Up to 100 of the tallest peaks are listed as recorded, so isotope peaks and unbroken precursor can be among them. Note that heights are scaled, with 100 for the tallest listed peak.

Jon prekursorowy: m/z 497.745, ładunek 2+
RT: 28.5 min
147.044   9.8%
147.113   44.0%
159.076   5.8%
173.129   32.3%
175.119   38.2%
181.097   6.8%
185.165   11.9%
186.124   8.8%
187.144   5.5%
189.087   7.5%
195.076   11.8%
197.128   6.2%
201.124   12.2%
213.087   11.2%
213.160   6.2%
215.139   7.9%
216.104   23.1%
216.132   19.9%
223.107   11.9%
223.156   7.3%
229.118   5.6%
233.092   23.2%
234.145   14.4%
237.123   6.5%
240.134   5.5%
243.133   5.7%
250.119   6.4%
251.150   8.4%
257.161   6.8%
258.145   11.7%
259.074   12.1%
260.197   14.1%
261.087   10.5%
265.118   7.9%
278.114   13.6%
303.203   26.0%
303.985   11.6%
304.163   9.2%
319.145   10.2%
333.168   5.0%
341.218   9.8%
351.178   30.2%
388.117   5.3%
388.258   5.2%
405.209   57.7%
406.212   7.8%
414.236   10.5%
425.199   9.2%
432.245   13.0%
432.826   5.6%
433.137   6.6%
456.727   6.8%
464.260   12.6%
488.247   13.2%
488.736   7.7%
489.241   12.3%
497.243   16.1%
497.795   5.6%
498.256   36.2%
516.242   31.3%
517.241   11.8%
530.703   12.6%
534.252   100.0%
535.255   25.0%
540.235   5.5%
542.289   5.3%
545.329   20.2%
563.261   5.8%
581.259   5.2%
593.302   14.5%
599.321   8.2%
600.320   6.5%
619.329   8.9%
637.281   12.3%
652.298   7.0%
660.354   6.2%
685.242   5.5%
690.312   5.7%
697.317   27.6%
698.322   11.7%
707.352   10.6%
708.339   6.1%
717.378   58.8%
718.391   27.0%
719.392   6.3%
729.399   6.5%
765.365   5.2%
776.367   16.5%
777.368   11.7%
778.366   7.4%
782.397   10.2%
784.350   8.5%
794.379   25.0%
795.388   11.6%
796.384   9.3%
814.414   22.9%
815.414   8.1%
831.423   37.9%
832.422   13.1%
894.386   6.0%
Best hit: YNGDIEGVK, probability 0.99
Matched intensity: 19% | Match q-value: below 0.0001 | Residues the ladder does not order: G7-V8
What each peak is:
717.38 → y7
147.11 → y1
831.42 → y8
303.20 → y3
545.33 → y5
278.11 → b2
832.42 → y8 iso1
432.25 → y4
261.09 → b2-17
414.24 → y4-18
488.74 → prec-18^2
433.14 → b4-17
250.12 → a2
660.35 → y6
Probably mixed in: NVHIENSYETER (3+), giving y1 175.12, y2 304.16, b3 351.18, y3 405.21, b4 464.26, y4 534.25, b5 593.30, y5 697.32, b6 707.35, y6 784.35, b7 794.38

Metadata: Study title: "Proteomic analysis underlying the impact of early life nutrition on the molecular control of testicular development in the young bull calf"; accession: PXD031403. The sample material stems from Bos taurus. Experimental condition: material: testes parenchyma. Enzymatic digestion was performed using trypsin. Instrument used: Q Exactive. Fragmentation used: HCD.